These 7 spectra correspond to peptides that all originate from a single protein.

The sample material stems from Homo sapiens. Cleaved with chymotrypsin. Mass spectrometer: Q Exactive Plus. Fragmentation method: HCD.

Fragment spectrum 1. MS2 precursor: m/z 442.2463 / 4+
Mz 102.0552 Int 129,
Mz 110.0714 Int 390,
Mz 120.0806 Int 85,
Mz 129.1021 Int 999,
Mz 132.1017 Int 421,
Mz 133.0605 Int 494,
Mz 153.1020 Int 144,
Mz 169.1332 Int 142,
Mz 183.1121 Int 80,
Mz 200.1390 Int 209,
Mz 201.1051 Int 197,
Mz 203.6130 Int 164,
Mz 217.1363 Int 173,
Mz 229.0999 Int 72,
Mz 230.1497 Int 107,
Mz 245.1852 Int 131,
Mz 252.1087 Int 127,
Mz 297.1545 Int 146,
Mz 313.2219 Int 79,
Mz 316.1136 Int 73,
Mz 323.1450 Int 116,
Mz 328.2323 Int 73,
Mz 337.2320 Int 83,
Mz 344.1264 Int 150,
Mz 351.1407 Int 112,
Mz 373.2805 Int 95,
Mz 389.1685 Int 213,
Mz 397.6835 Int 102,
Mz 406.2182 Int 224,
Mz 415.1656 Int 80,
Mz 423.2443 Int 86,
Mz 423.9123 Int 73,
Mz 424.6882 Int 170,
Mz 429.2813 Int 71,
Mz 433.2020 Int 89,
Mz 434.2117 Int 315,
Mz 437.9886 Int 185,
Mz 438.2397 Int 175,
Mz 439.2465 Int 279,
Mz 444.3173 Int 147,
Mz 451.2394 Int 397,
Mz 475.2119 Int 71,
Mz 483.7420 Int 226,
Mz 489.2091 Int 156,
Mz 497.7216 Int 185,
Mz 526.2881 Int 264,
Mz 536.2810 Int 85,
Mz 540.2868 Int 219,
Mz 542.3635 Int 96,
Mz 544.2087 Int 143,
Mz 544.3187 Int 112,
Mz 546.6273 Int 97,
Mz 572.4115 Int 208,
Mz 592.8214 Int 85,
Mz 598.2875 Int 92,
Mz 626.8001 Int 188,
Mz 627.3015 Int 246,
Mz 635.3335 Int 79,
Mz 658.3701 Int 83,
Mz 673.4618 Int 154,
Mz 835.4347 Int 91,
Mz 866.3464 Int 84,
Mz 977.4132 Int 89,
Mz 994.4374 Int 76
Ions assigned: 102.0552 E immonium, 110.0714 H immonium, 132.1017 y1, 183.1121 b2-NH3, 200.1390 b2, 201.1051 PM-CO internal, 229.0999 PM internal, 230.1497 TK internal, 245.1852 y2, 252.1087 NH internal, 297.1545 b3-NH3, 313.2219 AKL internal, 316.1136 DAE internal, 323.1450 ANH internal, 328.2323 KAK internal, 337.2320 y6^2+, 344.1264 PMD internal, 373.2805 y3, 389.1685 b7-NH3^2+, 397.6835 b7^2+, 415.1656 PMDA internal, 423.2443 a4, 424.6882 b8-NH3^2+, 429.2813 TKAK internal, 433.2020 b8^2+, 434.2117 b4-NH3, 437.9886 precursor-NH3^4+, 438.2397 precursor-NH3^4+ M+1, 439.2465 y12^3+, 444.3173 y4, 451.2394 b4, 489.2091 b9-NH3^2+, 497.7216 b9^2+, 544.2087 PMDAE internal, 544.3187 y10^2+, 546.6273 y15^3+, 572.4115 y5, 658.3701 y12^2+, 673.4618 y6, 977.4132 b9-NH3, 994.4374 b9
Peptide call: KANHPMDAEVTKAKLL [99%]

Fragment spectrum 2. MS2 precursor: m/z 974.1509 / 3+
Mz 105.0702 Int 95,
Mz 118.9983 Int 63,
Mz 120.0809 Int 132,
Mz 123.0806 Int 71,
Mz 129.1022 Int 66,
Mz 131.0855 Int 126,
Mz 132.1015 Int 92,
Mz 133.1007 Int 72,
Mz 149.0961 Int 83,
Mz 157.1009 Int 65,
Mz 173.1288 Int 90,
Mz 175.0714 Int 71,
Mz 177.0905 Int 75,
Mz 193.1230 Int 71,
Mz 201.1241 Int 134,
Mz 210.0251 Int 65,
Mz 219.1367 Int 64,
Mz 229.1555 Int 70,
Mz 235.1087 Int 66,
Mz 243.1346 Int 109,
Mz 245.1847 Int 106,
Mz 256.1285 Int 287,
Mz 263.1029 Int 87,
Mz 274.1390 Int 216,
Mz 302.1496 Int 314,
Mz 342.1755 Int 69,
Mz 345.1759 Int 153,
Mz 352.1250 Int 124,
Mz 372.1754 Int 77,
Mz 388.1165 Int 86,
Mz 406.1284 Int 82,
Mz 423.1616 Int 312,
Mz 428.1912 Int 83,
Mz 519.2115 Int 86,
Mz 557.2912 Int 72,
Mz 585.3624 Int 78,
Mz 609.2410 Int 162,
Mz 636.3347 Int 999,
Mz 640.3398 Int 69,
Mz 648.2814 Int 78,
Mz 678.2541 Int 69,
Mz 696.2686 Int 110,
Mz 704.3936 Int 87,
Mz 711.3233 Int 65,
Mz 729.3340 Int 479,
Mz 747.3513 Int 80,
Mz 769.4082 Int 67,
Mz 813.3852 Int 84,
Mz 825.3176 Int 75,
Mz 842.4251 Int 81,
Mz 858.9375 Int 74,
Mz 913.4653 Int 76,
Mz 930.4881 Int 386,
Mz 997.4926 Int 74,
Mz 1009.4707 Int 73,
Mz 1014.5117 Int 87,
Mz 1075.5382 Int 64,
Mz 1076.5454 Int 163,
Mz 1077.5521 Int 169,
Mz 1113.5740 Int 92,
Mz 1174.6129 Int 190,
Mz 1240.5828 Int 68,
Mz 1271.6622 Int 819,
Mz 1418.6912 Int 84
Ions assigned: 120.0809 F immonium, 132.1015 y1, 173.1288 TV-CO internal, 175.0714 b2, 201.1241 TV internal, 243.1346 LE internal, 245.1847 y2, 256.1285 b3-H2O, 274.1390 b3, 345.1759 b4, 372.1754 LEE internal, 388.1165 EEM[Oxidation]-H2O internal, 406.1284 EEM[Oxidation] internal, 519.2115 LEEM[Oxidation] internal, 636.3347 y11^2+, 648.2814 b7, 704.3936 y6, 729.3340 b8-H2O, 747.3513 b8, 842.4251 b9-H2O, 913.4653 b10-H2O, 930.4881 y8, 1014.5117 b11-H2O, 1077.5521 y9, 1113.5740 b12-H2O, 1174.6129 y10, 1271.6622 y11, 1418.6912 y12
Peptide call: SSVASTDVLATVLEEM[Oxidation]PPFPERESSIL [99%]

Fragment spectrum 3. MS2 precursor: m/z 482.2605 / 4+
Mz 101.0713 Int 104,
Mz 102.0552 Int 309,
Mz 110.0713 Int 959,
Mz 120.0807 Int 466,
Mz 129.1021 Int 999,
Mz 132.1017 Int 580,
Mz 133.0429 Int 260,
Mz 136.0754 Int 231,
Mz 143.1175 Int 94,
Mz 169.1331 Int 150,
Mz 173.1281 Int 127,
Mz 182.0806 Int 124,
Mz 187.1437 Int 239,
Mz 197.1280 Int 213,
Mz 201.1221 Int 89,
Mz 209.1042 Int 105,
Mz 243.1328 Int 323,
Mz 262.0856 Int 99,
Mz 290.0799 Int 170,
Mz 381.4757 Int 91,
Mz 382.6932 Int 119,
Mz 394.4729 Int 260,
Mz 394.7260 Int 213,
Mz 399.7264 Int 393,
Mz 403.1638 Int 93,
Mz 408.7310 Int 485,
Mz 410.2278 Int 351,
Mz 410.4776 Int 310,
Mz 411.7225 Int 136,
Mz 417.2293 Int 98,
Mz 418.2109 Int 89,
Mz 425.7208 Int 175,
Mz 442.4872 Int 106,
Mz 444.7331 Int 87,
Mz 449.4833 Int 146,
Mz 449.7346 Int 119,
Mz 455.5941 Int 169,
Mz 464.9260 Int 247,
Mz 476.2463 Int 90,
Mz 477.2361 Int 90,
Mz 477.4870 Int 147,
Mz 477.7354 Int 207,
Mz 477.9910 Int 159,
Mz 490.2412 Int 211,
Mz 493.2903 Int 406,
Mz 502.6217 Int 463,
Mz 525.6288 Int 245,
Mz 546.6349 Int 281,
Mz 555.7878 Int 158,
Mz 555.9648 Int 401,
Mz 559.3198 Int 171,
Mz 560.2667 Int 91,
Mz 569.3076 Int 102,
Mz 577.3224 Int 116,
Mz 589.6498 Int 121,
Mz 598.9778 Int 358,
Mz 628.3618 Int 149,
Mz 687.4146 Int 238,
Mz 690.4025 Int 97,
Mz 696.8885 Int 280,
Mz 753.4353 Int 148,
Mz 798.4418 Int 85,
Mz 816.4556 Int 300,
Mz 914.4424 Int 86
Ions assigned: 102.0552 E immonium, 110.0713 H immonium, 132.1017 y1, 133.0429 C(cam) immonium, 187.1437 a2, 197.1280 b2-H2O, 243.1328 y2-H2O, 262.0856 C[Carbamidomethyl]E-CO internal, 290.0799 C[Carbamidomethyl]E internal, 399.7264 b7-H2O^2+, 403.1638 y3-H2O, 408.7310 b7^2+, 464.9260 b12^3+, 502.6217 b13^3+, 555.7878 y9^2+, 555.9648 b14^3+, 559.3198 b5, 577.3224 PVSRH internal, 598.9778 b15^3+, 628.3618 b11^2+, 687.4146 b6, 690.4025 PVSRHL internal, 696.8885 b12^2+, 753.4353 b13^2+, 798.4418 b7-H2O, 816.4556 b7, 914.4424 y7
Peptide call: TLRTSKEPVSRHLC[Carbamidomethyl]EL [99%]

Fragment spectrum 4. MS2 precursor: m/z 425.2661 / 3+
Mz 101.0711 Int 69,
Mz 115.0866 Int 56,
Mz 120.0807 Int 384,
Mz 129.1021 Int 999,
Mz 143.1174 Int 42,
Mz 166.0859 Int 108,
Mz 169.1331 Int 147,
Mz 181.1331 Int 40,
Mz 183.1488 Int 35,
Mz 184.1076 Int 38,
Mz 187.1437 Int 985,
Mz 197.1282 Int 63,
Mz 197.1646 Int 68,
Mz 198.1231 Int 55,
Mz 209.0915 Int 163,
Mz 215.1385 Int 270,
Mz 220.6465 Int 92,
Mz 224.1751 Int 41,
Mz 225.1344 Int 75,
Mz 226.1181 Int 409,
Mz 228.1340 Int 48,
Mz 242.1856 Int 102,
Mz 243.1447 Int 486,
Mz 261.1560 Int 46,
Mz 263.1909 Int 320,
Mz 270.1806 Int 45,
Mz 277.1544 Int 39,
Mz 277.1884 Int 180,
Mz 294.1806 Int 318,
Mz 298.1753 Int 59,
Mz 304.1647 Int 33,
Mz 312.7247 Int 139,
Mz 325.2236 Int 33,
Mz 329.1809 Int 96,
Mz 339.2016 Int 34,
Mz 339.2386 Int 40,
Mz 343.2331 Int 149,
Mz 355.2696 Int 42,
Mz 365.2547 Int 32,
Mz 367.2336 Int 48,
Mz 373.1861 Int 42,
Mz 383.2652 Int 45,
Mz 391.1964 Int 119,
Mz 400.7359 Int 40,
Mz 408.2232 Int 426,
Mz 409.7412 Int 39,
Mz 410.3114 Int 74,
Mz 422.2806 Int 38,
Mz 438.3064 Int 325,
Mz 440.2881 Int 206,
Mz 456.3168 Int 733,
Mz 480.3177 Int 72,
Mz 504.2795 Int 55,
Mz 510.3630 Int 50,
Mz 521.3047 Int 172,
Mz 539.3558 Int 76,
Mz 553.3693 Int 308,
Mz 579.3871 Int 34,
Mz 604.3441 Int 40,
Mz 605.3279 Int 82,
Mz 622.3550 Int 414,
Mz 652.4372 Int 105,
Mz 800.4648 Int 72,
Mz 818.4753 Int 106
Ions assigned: 120.0807 F immonium, 166.0859 y1, 187.1437 a2, 197.1282 b2-H2O, 215.1385 b2, 228.1340 IN internal, 242.1856 LK internal, 243.1447 NK internal, 261.1560 y4^2+, 277.1544 y2-NH3, 277.1884 b5^2+, 294.1806 y2, 298.1753 PVT internal, 325.2236 b3-H2O, 329.1809 TIN internal, 339.2386 KLP internal, 343.2331 b3, 355.2696 LKL internal, 391.1964 y3-NH3, 400.7359 y7-H2O^2+, 408.2232 y3, 409.7412 y7^2+, 438.3064 b4-H2O, 456.3168 b4, 504.2795 y4-NH3, 521.3047 y4, 553.3693 b5, 604.3441 y5-H2O, 605.3279 y5-NH3, 622.3550 y5, 652.4372 b6, 800.4648 y7-H2O, 818.4753 y7
Peptide call: TLKLPVTINKF [99%]

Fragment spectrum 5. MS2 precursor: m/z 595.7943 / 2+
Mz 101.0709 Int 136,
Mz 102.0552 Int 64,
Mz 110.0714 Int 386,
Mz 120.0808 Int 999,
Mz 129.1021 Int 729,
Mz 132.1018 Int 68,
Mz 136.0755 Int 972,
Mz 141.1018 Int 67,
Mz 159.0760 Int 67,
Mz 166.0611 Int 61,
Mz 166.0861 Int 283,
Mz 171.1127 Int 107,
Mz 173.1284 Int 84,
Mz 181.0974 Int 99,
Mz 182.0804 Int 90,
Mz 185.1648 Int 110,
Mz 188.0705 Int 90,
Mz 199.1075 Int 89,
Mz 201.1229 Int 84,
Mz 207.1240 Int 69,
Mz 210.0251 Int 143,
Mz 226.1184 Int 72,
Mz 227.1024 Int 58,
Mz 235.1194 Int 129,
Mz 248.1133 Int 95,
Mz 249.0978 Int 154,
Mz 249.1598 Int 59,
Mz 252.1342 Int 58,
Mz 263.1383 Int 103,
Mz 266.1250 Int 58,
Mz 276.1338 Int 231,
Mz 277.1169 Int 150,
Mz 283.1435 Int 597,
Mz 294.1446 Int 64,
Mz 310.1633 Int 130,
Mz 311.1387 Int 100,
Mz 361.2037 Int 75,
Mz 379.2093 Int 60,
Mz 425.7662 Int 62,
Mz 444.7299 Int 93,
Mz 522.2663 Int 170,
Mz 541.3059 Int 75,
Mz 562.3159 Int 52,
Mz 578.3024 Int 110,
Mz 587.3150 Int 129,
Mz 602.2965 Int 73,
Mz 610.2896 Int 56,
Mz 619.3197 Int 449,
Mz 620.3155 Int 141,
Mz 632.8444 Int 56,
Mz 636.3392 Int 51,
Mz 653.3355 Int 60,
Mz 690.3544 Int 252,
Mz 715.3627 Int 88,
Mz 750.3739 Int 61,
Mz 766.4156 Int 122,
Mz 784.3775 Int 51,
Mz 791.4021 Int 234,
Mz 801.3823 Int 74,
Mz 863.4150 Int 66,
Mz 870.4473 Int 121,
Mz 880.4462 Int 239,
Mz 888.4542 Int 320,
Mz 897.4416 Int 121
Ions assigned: 101.0709 Q immonium, 120.0808 F immonium, 136.0755 Y immonium, 166.0861 y1, 276.1338 y2-H2O, 277.1169 y2-NH3, 283.1435 a2, 294.1446 y2, 311.1387 b2, 522.2663 y9^2+, 610.2896 b5, 863.4150 y8-NH3, 880.4462 y8, 897.4416 b8
Peptide call: FYGNKTSVQF [99%]

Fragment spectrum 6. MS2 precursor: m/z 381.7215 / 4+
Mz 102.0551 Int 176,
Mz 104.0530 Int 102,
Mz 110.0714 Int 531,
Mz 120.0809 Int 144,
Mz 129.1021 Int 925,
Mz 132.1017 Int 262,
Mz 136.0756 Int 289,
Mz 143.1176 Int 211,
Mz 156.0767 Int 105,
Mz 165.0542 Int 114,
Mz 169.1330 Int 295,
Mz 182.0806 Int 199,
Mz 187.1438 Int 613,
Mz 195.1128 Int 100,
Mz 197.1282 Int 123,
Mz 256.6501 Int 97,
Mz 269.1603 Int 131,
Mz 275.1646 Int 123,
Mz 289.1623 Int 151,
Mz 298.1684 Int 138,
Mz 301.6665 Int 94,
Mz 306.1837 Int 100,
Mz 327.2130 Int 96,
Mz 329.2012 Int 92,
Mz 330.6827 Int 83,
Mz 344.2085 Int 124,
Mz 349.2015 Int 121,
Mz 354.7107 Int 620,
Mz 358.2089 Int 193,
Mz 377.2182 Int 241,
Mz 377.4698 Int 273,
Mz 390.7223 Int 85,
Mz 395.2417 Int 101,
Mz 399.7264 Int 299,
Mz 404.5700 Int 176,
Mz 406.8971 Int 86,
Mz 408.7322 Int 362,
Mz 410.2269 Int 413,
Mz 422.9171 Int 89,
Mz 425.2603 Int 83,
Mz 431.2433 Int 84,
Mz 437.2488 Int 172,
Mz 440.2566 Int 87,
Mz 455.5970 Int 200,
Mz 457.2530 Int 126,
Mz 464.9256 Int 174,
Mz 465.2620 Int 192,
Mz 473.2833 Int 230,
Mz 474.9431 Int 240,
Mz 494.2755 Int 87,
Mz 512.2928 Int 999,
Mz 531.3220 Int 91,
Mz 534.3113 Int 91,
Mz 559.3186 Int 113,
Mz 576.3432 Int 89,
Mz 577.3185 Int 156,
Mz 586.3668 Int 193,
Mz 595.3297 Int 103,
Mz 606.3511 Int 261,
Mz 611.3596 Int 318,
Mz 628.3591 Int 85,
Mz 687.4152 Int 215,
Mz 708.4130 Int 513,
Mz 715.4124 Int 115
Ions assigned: 102.0551 E immonium, 110.0714 H immonium, 132.1017 y1, 187.1438 a2, 197.1282 b2-H2O, 256.6501 y4^2+, 269.1603 y2, 289.1623 y10^4+, 306.1837 y5^2+, 344.2085 b6^2+, 354.7107 y6^2+, 377.2182 precursor-H2O^4+, 377.4698 precursor-H2O^4+ M+1, 399.7264 b7-H2O^2+, 408.7322 b7^2+, 410.2269 y7-H2O^2+, 425.2603 y3, 437.2488 y11^3+, 457.2530 b8^2+, 464.9256 b12^3+, 465.2620 b12^3+ M+1, 473.2833 RTSK internal, 474.9431 y12^3+, 512.2928 y4, 531.3220 a5, 559.3186 b5, 577.3185 y10^2+, 611.3596 y5, 628.3591 b11^2+, 687.4152 b6, 708.4130 y6
Peptide call: TLRTSKEPVSRHL [99%]

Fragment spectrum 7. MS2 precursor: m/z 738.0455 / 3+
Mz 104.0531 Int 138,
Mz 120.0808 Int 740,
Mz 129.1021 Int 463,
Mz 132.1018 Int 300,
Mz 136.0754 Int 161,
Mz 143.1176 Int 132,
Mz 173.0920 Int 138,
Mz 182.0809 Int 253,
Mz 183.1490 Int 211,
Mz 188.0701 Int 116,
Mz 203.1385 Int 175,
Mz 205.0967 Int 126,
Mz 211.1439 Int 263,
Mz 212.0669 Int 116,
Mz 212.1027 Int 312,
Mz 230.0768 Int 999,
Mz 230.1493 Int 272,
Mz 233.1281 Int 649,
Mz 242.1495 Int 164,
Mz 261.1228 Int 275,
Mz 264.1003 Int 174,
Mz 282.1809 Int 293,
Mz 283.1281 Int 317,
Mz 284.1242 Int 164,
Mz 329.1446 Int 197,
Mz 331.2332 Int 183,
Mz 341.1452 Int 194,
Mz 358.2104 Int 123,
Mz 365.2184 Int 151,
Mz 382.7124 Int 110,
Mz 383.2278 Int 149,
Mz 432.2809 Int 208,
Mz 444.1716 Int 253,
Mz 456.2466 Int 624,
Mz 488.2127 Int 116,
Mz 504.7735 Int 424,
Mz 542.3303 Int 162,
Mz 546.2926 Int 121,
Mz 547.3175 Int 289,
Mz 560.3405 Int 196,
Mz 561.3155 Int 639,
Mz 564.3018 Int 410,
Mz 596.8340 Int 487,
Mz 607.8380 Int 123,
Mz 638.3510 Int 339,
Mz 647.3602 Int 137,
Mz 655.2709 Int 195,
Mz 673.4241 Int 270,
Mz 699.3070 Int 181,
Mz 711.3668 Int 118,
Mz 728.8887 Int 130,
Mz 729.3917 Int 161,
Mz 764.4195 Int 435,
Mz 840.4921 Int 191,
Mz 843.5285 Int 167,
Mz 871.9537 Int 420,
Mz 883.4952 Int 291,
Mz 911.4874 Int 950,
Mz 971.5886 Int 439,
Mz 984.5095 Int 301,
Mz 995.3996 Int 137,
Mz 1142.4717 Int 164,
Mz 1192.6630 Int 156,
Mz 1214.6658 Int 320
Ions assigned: 120.0808 F immonium, 132.1018 y1, 203.1385 y2, 212.0669 b2-H2O, 230.0768 b2, 242.1495 AGI internal, 329.1446 b3, 331.2332 y3, 341.1452 NPE internal, 358.2104 QTK internal, 432.2809 y4, 444.1716 b4, 488.2127 PENF internal, 542.3303 y5-H2O, 560.3405 y5, 655.2709 b6, 673.4241 y6, 699.3070 PNPENF internal, 843.5285 y8, 971.5886 y10, 995.3996 b9, 1142.4717 b10
Peptide call: DNVDPNPENFVGAGIIQTKAL [99%]

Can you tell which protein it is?
AP-2 complex subunit alpha-1 (AP2A1, O95782).

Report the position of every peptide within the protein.
SSVASTDVLATVLEEMPPFPERESSIL (587-613), FYGNKTSVQF (779-788), TLKLPVTINKF (854-864), KANHPMDAEVTKAKLL (894-909), DNVDPNPENFVGAGIIQTKAL (917-937), TLRTSKEPVSRHL (957-969), TLRTSKEPVSRHLCEL (957-972).

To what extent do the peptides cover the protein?
Covered residues: 101/977 (10%).